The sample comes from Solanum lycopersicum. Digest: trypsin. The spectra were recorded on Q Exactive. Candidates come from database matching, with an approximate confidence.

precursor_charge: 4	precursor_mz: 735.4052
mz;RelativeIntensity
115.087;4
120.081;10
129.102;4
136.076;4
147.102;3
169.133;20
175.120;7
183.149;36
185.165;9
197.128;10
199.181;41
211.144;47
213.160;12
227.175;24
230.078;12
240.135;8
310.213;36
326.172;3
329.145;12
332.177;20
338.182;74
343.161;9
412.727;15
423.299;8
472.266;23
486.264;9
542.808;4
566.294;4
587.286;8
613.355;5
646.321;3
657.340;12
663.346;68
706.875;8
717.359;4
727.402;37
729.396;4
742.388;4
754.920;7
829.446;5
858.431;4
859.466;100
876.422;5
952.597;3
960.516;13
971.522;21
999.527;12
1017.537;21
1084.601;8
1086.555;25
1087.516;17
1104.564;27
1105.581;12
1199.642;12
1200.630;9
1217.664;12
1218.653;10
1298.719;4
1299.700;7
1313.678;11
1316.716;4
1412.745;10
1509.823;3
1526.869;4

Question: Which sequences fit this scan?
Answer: IIEKENPFINDVPIVLSGTPVPLDYR
How sure: confident, 99%

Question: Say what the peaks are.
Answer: 120.081 is immonium F, 136.076 is immonium Y, 169.133 is VP-28 internal, 175.120 is y1, 183.149 is PI-28 internal, 185.165 is IV-28 internal, 197.128 is VP internal, 199.181 is a2, 211.144 is PI internal, 213.160 is IV internal, 227.175 is b2, 230.078 is ND internal, 310.213 is VPI internal, 326.172 is PLD internal, 329.145 is NDV internal, 332.177 is y5^2, 338.182 is y2, 343.161 is IND internal, 412.727 is b7^2, 423.299 is PIVL internal, 486.264 is b8^2, 542.808 is b9^2, 566.294 is y4, 587.286 is PFIND internal, 613.355 is b5, 646.321 is y5-17, 657.340 is b11^2, 663.346 is y5, 706.875 is b12^2, 727.402 is b6, 754.920 is y14-18^2, 859.466 is y7, 960.516 is y8, 971.522 is b8, 999.527 is y9-18, 1017.537 is y9, 1084.601 is b9, 1086.555 is y10-18, 1104.564 is y10, 1199.642 is y11-18, 1200.630 is y11-17, 1217.664 is y11, 1298.719 is y12-18, 1299.700 is y12-17, 1313.678 is b11, 1316.716 is y12, 1412.745 is b12, 1526.869 is y14